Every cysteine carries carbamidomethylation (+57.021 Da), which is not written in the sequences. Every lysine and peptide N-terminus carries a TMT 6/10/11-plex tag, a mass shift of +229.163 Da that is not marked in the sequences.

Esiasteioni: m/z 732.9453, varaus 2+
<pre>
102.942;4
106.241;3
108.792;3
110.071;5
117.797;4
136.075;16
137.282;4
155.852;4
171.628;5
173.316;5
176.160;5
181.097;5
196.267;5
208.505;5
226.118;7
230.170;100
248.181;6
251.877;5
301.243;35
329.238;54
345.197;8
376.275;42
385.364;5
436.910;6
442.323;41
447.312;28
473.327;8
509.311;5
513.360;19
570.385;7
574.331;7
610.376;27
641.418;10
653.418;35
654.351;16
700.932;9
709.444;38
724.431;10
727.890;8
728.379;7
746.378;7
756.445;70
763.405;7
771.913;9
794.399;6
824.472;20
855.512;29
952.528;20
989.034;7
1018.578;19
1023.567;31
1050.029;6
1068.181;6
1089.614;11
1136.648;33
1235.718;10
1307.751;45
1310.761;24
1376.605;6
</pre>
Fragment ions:
- tag ion, 230.170
- b5, 756.445
- b1, 329.238
- y1, 376.275
- b2, 442.323
- y4, 709.444
- a1, 301.243
- y8, 1136.648
- y7, 1023.567
- b6, 855.512
- y2, 447.312
- y3, 610.376
- y6, 952.528
- y5, 824.472
- b7, 1018.578
- b3, 513.360
- Y immonium, 136.075
- b8, 1089.614
- p-17(2+), 724.431
- b4, 641.418
ID: VLAQDVYAK 0.99
PTMs: only the fixed ones
Error: +0.5 ppm
Intensity explained: 67%
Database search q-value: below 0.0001
Species: Felis catus
Observed mass: 1463.876 Da

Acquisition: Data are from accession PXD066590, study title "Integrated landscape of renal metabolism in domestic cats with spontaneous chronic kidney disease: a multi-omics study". Organism(s): Felis catus. The proteins had been digested by trypsin. Note that the instrument was Orbitrap Fusion Lumos.